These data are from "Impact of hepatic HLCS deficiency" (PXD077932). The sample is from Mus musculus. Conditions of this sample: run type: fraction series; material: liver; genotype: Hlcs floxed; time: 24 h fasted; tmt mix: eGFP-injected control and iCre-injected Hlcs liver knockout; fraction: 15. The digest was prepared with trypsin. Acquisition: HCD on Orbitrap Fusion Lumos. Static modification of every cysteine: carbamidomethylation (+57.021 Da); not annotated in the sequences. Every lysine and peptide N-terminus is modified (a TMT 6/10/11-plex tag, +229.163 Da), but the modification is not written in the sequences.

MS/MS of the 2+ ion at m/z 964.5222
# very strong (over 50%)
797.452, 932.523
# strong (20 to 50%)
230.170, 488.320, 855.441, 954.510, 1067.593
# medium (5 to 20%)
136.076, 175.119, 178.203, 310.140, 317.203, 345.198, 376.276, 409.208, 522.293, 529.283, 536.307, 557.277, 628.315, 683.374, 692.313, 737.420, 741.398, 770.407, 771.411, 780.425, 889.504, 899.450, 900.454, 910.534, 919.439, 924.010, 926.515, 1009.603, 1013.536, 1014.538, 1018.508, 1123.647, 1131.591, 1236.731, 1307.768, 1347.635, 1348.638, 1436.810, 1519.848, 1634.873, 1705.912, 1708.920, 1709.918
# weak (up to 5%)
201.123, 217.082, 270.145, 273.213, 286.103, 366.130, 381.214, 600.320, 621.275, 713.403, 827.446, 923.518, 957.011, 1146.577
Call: DM(+15.99)EALNVLPPDVLTR
Match confidence: 99%
Mods: oxidation on M2 | Elemental formula: C81[13C]4H143N20[15N]O27S | Intensity explained: 71% | Cleavages seen: 10 of 14 | Order not shown by the fragments: P9-D11, V12-T14
Peaks accounted for: y1 = 175.119, tag ion = 230.170, int PPD = 310.140, a1 = 317.203, b1 = 345.198, int PPDV = 409.208, y4 = 488.320, int PPDVL = 522.293, b3-CH4SO = 557.277, b3 = 621.275, b4-CH4SO = 628.315, y6-NH3 = 683.374, b4 = 692.313, b5-CH4SO = 741.398, y7-NH3 = 780.425, y7 = 797.452, b6-CH4SO = 855.441, y8 = 910.534, b6 = 919.439, p-CH4SO²⁺ = 932.523, b7-CH4SO = 954.510, y9 = 1009.603, b7 = 1018.508, b8-CH4SO = 1067.593, y10 = 1123.647, b8 = 1131.591, y11 = 1236.731, y12 = 1307.768, y13 = 1436.810, y14-CH4SO = 1519.848, b13-H2O = 1634.873